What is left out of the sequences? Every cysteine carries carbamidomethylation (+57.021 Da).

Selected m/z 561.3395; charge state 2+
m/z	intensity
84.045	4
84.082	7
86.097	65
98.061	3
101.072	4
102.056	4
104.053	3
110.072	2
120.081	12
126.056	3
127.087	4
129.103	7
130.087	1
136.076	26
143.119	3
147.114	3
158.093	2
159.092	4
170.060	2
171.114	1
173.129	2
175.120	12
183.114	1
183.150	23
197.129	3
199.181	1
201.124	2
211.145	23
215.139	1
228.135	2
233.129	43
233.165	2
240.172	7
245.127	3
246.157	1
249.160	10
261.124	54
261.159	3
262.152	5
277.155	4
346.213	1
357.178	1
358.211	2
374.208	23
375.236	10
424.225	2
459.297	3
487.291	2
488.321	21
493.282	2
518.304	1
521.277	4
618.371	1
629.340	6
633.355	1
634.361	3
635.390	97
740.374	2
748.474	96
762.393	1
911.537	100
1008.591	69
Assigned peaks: 175.120 (y1 +R), 262.152 (y2 +S), 375.236 (y3 +L), 488.321 (y4 +L), 635.390 (y5 +F), 748.474 (y6 +I), 911.537 (y7 +Y), 1008.591 (y8 +P), 211.145 (b2 +LP), 374.208 (b3 +Y), 487.291 (b4 +I), 634.361 (b5 +F), 158.093 (y1-17), 245.127 (y2-17), 358.211 (y3-17), 183.150 (a2), 346.213 (a3), 459.297 (a4), 173.129 (internal LS-28), 183.114 (internal LS-18), 201.124 (internal LS), 233.129 (internal PY-28), 233.165 (internal IF-28), 249.160 (internal YI-28), 261.124 (internal PY), 261.159 (internal IF), 277.155 (internal YI), 424.225 (internal YIF), 521.277 (internal PYIF), 86.097 (Imm-L/I), 120.081 (Imm-F), 136.076 (Imm-Y)
Proposed sequence: LPYIFLLSR (almost certain, 99%)
PTMs: none
Formula: C56H88N12O12
Monoisotopic mass: 1120.6645 Da
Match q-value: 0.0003
Precursor neutral mass: 1120.664 Da
Stretches of unproven order: none

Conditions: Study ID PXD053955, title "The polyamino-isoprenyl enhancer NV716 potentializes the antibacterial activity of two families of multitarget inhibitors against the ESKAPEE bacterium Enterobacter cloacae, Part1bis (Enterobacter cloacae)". Material from Enterobacter cloacae was analysed. Experimental condition: strain: ATCC 23355; material: cell lysate; extract: streptavidin enrichment of click-labelled proteins. Digestion enzyme: trypsin. Spectra were acquired on Q Exactive Plus. Note that fragments of known charge are reported as if singly charged.